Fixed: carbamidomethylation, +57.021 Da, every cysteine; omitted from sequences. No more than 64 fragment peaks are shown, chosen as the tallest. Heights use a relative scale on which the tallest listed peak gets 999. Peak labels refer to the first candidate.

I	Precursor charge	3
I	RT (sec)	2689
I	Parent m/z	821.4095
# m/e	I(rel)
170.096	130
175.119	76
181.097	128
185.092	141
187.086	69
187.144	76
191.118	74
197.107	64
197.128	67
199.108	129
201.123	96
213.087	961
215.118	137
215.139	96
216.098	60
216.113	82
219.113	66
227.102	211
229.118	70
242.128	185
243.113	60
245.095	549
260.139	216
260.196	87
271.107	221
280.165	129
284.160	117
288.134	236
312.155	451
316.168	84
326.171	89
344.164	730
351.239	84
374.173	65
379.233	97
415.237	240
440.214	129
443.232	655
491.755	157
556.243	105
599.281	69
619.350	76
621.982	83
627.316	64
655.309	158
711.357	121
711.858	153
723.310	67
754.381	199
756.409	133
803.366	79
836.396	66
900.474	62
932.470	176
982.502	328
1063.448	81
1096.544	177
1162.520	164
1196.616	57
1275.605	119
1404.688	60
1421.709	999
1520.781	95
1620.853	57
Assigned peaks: 260.196 = y2+, 619.350 = y5+, 756.409 = y6+, 443.232 = y7++, 982.502 = y8+, 491.755 = y8++, 1096.544 = y9+, 1421.709 = y12+, 711.357 = y12++, 1520.781 = y13+, 932.470 = y16++, 288.134 = b2+, 599.281 = b5+, 1404.688 = y12-NH3+, 900.474 = y16-CH4SO++, 260.139 = a2+, 312.155 = int(PDV), 326.171 = int(VPE), 344.164 = int(VPM[+15.9949]), 440.214 = int(PEVN), 556.243 = int(PDVPM[+15.9949]), 655.309 = int(PDVPM[+15.9949]V), 723.310 = int(PEHMEV), 711.858 = y12++ iso1
Proposed sequence: WTPDVPM[+15.9949]VVPEVNPEHMEVIK
Confidence in the match: 0.99
Modifications: oxidation on M7
Molecular formula: C111H172N26O33S2
Calculated mass: 2461.2022 Da
Mass error: +1.8 ppm
Matched intensity: 50%
Protein's organism: Roseburia intestinalis
Neutral mass: 2461.207 Da
Order taken from the database: W1-T2, P3-V5, P6-V8, P10-V12, M17-V19, I20-K21

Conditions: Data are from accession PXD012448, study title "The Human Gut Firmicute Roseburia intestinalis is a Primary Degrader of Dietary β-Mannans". The specimen is from Roseburia intestinalis L1-82. Sample conditions: strain: L1-82; genome: PRJNA30005; medium: YCFA with 0.5% glucose; time: mid-exponential phase. The digest was prepared with trypsin. Note that the data were acquired on Q Exactive with HCD fragmentation.